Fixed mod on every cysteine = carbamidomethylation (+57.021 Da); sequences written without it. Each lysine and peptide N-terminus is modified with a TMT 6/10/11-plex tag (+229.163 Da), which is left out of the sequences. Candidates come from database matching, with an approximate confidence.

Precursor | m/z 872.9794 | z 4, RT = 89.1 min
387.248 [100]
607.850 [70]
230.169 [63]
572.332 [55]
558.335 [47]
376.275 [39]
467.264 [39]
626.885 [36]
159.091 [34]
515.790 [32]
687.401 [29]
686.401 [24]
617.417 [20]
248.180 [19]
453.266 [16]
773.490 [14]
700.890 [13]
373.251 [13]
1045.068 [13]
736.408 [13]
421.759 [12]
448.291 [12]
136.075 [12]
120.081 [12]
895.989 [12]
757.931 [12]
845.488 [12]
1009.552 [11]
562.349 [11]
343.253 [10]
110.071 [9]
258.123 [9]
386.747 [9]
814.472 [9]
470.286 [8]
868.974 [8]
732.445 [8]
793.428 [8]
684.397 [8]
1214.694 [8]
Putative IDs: {"KADCPIAWANLM[Dioxidation]LFDYKDQLK": "90%"}
Modifications: dioxidation on M12
Elemental formula: C148[13C]16H258N32[15N]4O42S2
Calculated monoisotopic mass: 3487.9019 Da
Error: -3.8 ppm
Share of listed intensity explained: 73%
Backbone bonds with an ion: 16 of 20
Neutral mass: 3487.888 Da
Stretches of unproven order: K1-D3, Y16-K17, Q19-L20
Peak labels: imm F = 120.081, imm Y = 136.075, imm W = 159.091, whole tag = 230.169, int. AW = 258.123, y1 = 376.275, b3++ = 387.248, b4++ = 467.264, b5++ = 515.790, b6++ = 572.332, b7++ = 607.850, y3 = 617.417, y6++ = 626.885, y7++ = 684.397, b8++ = 700.890, y4 = 732.445, b9++ = 736.408, y8++ = 757.931, b3 = 773.490, b10++ = 793.428, y9++ = 814.472, y10++ = 895.989, y12++ = 1009.552, y13++ = 1045.068, b7 = 1214.694

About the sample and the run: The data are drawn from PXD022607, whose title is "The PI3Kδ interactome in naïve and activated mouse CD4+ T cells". The sample was sourced from Mus musculus. Experimental condition: material: CD4+ T cell blasts; extract: streptavidin affinity purification; mixed: p110δ-AviTag vs control pull-down, unstimulated vs TCR-stimulated. Digestion was done with trypsin. The mass spectrometer used was Q Exactive Plus, with HCD as the fragmentation method.